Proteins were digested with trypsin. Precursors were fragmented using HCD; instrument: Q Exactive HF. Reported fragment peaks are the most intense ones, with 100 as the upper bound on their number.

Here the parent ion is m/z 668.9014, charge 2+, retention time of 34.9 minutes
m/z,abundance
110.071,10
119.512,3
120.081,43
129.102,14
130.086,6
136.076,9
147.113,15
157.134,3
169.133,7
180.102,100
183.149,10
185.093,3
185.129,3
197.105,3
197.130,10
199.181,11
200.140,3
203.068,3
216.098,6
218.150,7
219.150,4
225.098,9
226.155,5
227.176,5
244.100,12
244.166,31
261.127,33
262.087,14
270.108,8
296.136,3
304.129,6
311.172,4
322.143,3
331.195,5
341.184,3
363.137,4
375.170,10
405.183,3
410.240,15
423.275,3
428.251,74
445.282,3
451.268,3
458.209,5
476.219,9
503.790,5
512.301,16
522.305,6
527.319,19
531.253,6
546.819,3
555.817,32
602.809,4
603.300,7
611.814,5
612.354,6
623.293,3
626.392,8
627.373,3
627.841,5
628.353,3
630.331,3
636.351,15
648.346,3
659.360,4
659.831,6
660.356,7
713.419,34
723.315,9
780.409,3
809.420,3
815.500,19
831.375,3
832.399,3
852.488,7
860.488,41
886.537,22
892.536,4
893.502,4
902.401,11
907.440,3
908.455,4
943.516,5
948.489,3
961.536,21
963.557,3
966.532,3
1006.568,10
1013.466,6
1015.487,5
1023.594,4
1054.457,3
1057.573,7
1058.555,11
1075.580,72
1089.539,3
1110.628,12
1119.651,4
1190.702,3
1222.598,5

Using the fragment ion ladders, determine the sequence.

The precursor m/z of 668.9014 at charge 2+ translates to a neutral mass of 1335.788 Da.

The y series goes from the C-terminus, and its starting value is water plus a proton (19.018):
y1 147.113: +128.095 = K
y2 218.150: +71.037 = A
y4 445.282: +227.132 = a gap that may be A + R, or L/I + N, or Q + V (this step gives no order)
y? 815.500: +370.218 = a gap, left open
y? 886.537: +71.037 = A
y? 1023.594: +137.057 = H
y? 1110.628: +87.034 = S
Gap from the last y ion to MH+: 226.17 = tentatively L/I + L/I

Stepping through the b ions from the N-terminus, beginning from a proton (1.007):
b2 227.176: +226.169 = tentatively L/I + L/I
b4 451.268: +224.092 = a gap that may be H + S (this step gives no order)
b5 522.305: +71.037 = A
b? 892.536: +370.231 = a gap, left open
b? 1006.568: +114.032 = N
b? 1119.651: +113.083 = L/I
b? 1190.702: +71.051 = A
What remains between the final b ion and the whole peptide (MH+, less water)? 128.08 = K

These singly charged ions give only part of the sequence: <226.169>SHA<370.231>NLAK. Each L may be isoleucine.

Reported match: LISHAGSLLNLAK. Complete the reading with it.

Gap 226.169 -> LI (226.168)
Gap 370.231 -> GSLL (370.222)
Peptide mass: 1335.787 Da (calculated).

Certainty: 0.99
Peak labels:
y1: 147.113
y2: 218.150
y4: 445.282
y8: 815.500
y9: 886.537
y10: 1023.594
y10++: 512.301
y11: 1110.628
y11++: 555.817
y12++: 612.354
b2: 227.176
b4: 451.268
b5: 522.305
b9: 892.536
b10: 1006.568
b10++: 503.790
b11: 1119.651
b12: 1190.702
y1-H2O: 129.102
y1-NH3: 130.086
y2-H2O: 200.140
y4-NH3: 428.251
y11-H2O++: 546.819
b7-H2O: 648.346
a2: 199.181
a4: 423.275
int(AGS): 216.098
int(SHA): 296.136
immonium H: 110.071
Likely co-fragmented peptide: IM(+15.99)NTFSVVPSPK, 2+, precursor 668.35. Ions: y2 244.166, b2 261.127, b3 375.170, b4 476.219, y5 527.319, y6 626.392, y7 713.419, y8 860.488, b8 908.455, y9 961.536, y10 1075.580